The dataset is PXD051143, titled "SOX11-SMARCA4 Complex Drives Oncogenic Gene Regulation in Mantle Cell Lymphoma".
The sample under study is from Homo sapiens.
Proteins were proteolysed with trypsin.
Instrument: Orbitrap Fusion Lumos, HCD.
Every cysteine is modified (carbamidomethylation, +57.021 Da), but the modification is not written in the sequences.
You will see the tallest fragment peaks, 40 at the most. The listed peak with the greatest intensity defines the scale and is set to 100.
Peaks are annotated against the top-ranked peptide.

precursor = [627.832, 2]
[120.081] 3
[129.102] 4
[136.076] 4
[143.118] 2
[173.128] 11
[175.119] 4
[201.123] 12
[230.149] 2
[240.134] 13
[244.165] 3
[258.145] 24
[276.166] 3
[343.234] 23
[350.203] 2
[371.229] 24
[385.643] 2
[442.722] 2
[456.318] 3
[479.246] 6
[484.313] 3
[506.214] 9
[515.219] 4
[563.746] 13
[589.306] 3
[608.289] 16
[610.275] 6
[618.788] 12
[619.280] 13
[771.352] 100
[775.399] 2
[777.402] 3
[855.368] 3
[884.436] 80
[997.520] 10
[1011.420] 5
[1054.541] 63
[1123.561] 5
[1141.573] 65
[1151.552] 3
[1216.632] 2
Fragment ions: none made
Best match: no reliable match
Observed mass: 1253.649 Da